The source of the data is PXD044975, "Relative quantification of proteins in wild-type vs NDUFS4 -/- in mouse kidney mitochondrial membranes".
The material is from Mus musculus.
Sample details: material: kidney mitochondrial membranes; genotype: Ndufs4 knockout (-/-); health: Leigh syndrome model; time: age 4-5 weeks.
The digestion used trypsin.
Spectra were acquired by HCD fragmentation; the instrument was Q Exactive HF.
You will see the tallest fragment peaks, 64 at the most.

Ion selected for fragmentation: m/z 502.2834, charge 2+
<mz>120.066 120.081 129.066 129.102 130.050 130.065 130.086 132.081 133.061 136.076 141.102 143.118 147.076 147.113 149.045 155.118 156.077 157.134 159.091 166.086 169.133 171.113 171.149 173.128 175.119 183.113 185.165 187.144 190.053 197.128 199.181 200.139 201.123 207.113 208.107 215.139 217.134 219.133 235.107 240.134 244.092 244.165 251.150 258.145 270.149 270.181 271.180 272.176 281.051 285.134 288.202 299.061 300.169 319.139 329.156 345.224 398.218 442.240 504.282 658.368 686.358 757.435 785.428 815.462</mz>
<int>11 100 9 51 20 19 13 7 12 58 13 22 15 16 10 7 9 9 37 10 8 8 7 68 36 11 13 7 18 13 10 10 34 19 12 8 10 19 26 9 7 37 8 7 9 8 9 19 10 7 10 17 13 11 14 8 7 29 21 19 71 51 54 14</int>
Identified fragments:
- imm(F), 120.081
- b6, 686.358
- b7, 785.428
- a7, 757.435
- y2-18, 201.123
- b4, 442.240
- y2, 219.133
- a6, 658.368
- b3, 329.156
- y1, 120.066
- b5^2, 270.149
Candidate peptides:
#1 RGDLPFVVT: 0.99
Elemental formula: C46H74N12O13
Theoretical neutral mass: 1002.5498 Da
Mass error: +2.4 ppm
Matched intensity: 33%
Bond coverage: 6 of 8
From protein: Myosin-9 (Myh9, Q8VDD5)
Protein positions: 1923-1931
Precursor neutral mass: 1002.552 Da
Termini: one end was not made by the enzyme
Residues whose order the peaks leave open: R1-D3